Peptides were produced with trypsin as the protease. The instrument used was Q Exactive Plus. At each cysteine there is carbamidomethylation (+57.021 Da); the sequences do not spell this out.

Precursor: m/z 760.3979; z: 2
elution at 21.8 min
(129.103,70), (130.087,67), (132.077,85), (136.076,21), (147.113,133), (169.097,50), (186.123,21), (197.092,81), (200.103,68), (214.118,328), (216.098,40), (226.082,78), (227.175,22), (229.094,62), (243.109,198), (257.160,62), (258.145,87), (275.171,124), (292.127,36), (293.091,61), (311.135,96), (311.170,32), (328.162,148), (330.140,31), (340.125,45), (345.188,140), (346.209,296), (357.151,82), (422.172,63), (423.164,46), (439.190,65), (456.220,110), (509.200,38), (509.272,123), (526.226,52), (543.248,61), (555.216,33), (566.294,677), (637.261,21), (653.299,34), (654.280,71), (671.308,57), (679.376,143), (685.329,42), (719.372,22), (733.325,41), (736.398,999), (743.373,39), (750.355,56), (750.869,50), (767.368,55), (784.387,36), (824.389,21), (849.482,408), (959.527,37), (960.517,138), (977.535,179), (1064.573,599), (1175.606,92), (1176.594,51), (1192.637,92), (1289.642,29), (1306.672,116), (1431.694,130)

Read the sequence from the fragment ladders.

Charge 2+ and m/z 760.3979 put the neutral mass of the precursor at 1518.781 Da.

y series (read from the C-terminus; start 19.018, water plus a proton):
y1 147.113: +128.095 = K
y2 275.171: +128.058 = Q
y3 346.209: +71.038 = A
y4 509.272: +163.063 = Y
y5 566.294: +57.022 = G
y6 679.376: +113.082 = L/I
y7 736.398: +57.022 = G
y8 849.482: +113.084 = L/I
y9 977.535: +128.053 = Q
y10 1064.573: +87.038 = S
y11 1192.637: +128.064 = Q
y12 1306.672: +114.035 = N
From the final y ion to the full peptide (MH+): 213.12 = a gap consistent with G + R, or N + V

The b-ion series, read from the N-terminus, with a start of 1.007 (one proton):
b2 214.118: +213.111 = a gap consistent with G + R, or N + V
b3 328.162: +114.044 = N
b4 456.220: +128.058 = Q
b5 543.248: +87.028 = S
b6 671.308: +128.060 = Q
b7 784.387: +113.079 = L/I

Combined: {213.111}NQSQLGLGYAQK. These steps give only the mass of each gap. Each L may be isoleucine.

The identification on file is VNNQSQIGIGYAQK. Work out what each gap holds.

VN weighs 213.111, for the gap of 213.111.
Whole peptide: calculated 1518.779 Da, measured 1518.781.

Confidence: 0.99
Peak annotations: [(129.103, "y1-18"), (130.087, "y1-17"), (136.076, "Imm-Y"), (147.113, "y1"), (186.123, "a2"), (197.092, "b2-17"), (200.103, "int AQ"), (214.118, "b2"), (216.098, "int QS"), (229.094, "int NN"), (243.109, "int NQ"), (257.160, "y2-18"), (258.145, "y2-17"), (275.171, "y2"), (292.127, "int GYA"), (311.135, "b3-17"), (328.162, "b3"), (330.140, "int NQS"), (346.209, "y3"), (357.151, "int NNQ"), (439.190, "b4-17"), (456.220, "b4"), (509.272, "y4"), (526.226, "b5-17"), (543.248, "b5"), (566.294, "y5"), (653.299, "b6-18"), (654.280, "b6-17"), (671.308, "b6"), (679.376, "y6"), (719.372, "y7-17"), (736.398, "y7"), (767.368, "b7-17"), (784.387, "b7"), (824.389, "b8-17"), (849.482, "y8"), (960.517, "y9-17"), (977.535, "y9"), (1064.573, "y10"), (1175.606, "y11-17"), (1192.637, "y11"), (1289.642, "y12-17"), (1306.672, "y12")]